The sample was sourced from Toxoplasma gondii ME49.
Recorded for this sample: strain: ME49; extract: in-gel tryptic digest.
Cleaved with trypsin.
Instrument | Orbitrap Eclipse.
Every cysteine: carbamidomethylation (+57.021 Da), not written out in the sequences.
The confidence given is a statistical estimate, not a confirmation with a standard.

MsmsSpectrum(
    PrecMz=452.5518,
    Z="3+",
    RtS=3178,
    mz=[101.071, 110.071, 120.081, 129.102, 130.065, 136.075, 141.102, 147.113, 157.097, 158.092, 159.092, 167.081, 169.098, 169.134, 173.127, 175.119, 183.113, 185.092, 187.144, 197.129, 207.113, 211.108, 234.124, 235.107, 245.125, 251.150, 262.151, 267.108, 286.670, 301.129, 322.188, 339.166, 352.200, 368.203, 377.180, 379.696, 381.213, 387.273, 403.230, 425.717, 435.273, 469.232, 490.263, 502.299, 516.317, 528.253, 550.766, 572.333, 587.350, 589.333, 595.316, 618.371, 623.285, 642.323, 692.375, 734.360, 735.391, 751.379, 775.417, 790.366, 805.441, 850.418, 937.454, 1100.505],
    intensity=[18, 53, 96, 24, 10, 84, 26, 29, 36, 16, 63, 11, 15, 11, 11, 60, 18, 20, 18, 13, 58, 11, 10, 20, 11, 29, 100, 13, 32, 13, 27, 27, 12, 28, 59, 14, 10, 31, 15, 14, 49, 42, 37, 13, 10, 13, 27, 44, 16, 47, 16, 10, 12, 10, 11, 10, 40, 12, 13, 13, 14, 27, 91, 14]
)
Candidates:
1. SPAYSDYHLFR | firm
Modifications: none
Molecular formula: C63H86N16O18
Theoretical neutral mass: 1354.6306 Da
Matched intensity: 55%
Bond coverage: 9 of 10
From protein: TLD protein (TGME49_237280, S8G4L8)
Position in protein: 1073-1083
Organism: Toxoplasma gondii
Neutral mass: 1354.634 Da
Stretches of unproven order: S1-P2
Matched peaks: 110.071 H immonium; 120.081 F immonium; 136.075 Y immonium; 141.102 internal-PA-CO; 157.097 a2; 158.092 y1-NH3; 167.081 b2-H2O; 169.098 internal-PA; 175.119 y1; 185.092 b2; 207.113 internal-AY-CO; 235.107 internal-AY; 251.150 internal-HL; 286.670 y4++; 301.129 internal-YH; 322.188 y2; 368.203 y5++; 425.717 y6++; 435.273 y3; 469.232 y7++; 550.766 y8++; 572.333 y4; 735.391 y5; 850.418 y6; 937.454 y7; 1100.505 y8